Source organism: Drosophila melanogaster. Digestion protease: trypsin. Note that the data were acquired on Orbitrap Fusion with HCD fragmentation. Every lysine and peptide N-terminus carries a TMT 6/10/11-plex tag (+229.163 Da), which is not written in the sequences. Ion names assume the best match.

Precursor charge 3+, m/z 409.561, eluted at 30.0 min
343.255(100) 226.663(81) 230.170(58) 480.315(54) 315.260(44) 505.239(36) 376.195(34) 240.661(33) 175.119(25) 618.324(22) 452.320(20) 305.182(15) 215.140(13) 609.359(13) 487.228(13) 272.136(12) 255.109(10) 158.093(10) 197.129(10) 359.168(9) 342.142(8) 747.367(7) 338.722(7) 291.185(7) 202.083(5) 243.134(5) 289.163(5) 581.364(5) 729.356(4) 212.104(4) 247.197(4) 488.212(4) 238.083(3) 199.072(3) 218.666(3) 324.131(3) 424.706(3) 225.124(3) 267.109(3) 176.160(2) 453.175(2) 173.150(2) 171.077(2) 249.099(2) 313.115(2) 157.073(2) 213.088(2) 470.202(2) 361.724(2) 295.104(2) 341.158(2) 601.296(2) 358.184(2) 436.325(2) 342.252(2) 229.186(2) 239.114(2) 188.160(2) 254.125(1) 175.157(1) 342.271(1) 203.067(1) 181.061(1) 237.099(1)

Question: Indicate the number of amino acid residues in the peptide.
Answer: Residues: 8.

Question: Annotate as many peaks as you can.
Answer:
175.119  y1+
289.163  y2+
376.195  y3+
505.239  y4+
618.324  y5+
747.367  y6+
343.255  b1+
480.315  b2+
240.661  b2++
609.359  b3+
305.182  b3++
361.724  b4++
158.093  y1-NH3+
272.136  y2-NH3+
358.184  y3-H2O+
359.168  y3-NH3+
487.228  y4-H2O+
488.212  y4-NH3+
601.296  y5-NH3+
729.356  y6-H2O+
315.260  a1+
452.320  a2+
581.364  a3+
202.083  SN internal
215.140  EL-CO internal
225.124  EL-H2O internal
239.114  HE-CO internal
243.134  EL internal
249.099  HE-H2O internal
267.109  HE internal
230.170  whole tag

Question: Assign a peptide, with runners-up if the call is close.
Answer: LHELESNR
ID confidence: very high
Runners-up: n/a

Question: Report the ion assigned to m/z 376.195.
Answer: The peak at m/z 376.195 is assigned to y3+, which represents the last 3 residues (SNR), charge 1+.